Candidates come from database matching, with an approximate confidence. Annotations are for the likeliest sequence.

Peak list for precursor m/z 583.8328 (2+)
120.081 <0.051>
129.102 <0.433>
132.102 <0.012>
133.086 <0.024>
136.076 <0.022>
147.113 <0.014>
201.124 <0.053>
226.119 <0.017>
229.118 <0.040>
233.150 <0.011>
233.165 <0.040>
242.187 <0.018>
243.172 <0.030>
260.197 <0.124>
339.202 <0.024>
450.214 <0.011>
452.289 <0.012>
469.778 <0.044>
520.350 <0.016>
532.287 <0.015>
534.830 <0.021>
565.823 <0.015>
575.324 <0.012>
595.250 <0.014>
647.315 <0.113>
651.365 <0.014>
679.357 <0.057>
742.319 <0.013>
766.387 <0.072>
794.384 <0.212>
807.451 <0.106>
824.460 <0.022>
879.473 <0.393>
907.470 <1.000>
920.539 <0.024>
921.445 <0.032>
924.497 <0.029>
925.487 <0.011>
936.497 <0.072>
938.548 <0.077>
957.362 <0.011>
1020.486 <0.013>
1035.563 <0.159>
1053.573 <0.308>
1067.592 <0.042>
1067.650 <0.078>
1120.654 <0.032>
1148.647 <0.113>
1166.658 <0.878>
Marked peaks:
ion	m/z
F immonium	120.081
y(1)	132.102
a(2)	201.124
b(2)	229.118
y(2)-H2O	242.187
y(2)-NH3	243.172
y(2)	260.197
y(7)++	469.778
y(4)	520.350
b(4)	532.287
prec-NH3++	575.324
b(5)	647.315
a(6)	766.387
b(6)	794.384
a(7)	879.473
b(7)	907.470
y(7)-H2O	920.539
y(7)	938.548
b(8)	1035.563
y(8)	1067.592
prec	1166.658
Sequences that fit:
1. VEFRDFLKI [very high]
Elemental formula: C56H87N13O14 | Calculated monoisotopic mass: 1165.6495 Da | Precursor error: +1.3 ppm | Matched intensity: 68% | Backbone bonds with an ion: 7 of 8 | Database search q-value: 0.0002 | Protein: Serine/threonine-protein kinase 10 (STK10, O94804) | Measured neutral mass: 1165.651 Da | Residues whose order the peaks leave open: F3-R4

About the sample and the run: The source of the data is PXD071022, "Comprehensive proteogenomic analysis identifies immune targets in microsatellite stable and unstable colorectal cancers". Sample: Homo sapiens. No protease digestion was performed before the peptides were measured. MS/MS acquired on Orbitrap Ascend.